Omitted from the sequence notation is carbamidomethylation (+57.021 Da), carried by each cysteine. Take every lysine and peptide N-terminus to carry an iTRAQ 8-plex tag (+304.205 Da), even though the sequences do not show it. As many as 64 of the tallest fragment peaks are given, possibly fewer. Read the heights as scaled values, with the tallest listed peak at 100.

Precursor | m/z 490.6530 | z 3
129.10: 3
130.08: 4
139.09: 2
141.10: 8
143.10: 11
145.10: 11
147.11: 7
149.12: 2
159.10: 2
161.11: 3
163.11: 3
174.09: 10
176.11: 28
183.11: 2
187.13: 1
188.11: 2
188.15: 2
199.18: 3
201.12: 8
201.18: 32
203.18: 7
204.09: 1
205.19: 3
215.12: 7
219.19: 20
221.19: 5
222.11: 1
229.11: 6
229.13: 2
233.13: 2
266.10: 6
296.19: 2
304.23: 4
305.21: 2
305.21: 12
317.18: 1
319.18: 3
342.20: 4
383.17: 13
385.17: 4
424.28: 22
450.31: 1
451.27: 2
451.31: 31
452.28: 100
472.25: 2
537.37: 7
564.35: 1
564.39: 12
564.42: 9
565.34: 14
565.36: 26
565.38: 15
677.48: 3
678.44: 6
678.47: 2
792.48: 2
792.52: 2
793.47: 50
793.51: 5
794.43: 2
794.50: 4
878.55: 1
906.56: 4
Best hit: FILDLLK
How sure: near certain
PTMs: only the fixed ones
Precursor mass error: -7.3 ppm
Bond coverage: 6 of 6
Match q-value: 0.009
Order not fixed by the main ion series: none
Marked peaks: 452.28 [b1] | 793.47 [b4] | 451.31 [y1] | 565.36 [b2] | 424.28 [a1] | 305.21 [tag ion] | 564.39 [y2] | 537.37 [a2] | 229.11 [internal LD] | 678.44 [b3] | 906.56 [b5] | 677.48 [y3] | 792.52 [y4]

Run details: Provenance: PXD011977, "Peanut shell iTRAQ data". Derived from Arachis hypogaea. Experimental condition: run type: fraction series; material: shell; extract: high-pH reversed-phase peptide fraction; itraq channels: mixed treatment conditions. The protease here was trypsin. Acquisition instrument: TripleTOF 5600.